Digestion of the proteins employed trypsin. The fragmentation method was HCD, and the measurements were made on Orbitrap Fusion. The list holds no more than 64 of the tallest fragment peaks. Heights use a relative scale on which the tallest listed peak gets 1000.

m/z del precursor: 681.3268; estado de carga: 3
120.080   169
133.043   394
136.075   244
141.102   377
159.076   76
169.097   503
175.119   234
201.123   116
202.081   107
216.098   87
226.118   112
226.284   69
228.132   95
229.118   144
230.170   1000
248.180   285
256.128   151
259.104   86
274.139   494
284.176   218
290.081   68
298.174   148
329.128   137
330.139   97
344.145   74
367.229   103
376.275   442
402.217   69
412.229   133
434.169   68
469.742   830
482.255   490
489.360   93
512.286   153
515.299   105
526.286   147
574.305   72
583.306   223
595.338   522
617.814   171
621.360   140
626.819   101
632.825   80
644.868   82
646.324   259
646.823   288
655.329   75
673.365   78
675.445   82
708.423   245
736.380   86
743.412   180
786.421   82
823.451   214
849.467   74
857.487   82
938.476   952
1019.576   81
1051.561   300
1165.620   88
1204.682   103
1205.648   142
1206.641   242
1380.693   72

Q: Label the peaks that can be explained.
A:
- 133.043: imm C(cam)
- 141.102: internal PA-28
- 159.076: y2-18
- 169.097: internal PA
- 201.123: internal DI-28
- 202.081: internal NS
- 216.098: internal SGA
- 228.132: internal IN
- 229.118: internal DI
- 230.170: whole tag
- 256.128: y3-18
- 259.104: internal NSG
- 274.139: y3
- 290.081: internal EC[Carbamidomethyl]
- 298.174: b3(2+)
- 329.128: internal C[Carbamidomethyl]PA
- 330.139: internal NSGA
- 344.145: internal IDD
- 367.229: b1
- 412.229: b5(2+)
- 434.169: y4
- 469.742: b6(2+)
- 482.255: b2
- 526.286: b7(2+)
- 574.305: b8-18(2+)
- 583.306: b8(2+)
- 595.338: b3
- 617.814: b9-18(2+)
- 626.819: b9(2+)
- 646.324: b10-18(2+)
- 646.823: b10-17(2+)
- 655.329: b10(2+)
- 708.423: b4
- 823.451: b5
- 938.476: b6
- 1051.561: b7
- 1380.693: b11

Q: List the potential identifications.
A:
1. [TMT6plex]-HDIIDDINSGAVEC[Carbamidomethyl]PAS (prob. 99%)

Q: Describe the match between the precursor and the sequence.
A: The computed m/z is 681.3281; the error is therefore -1.9 ppm.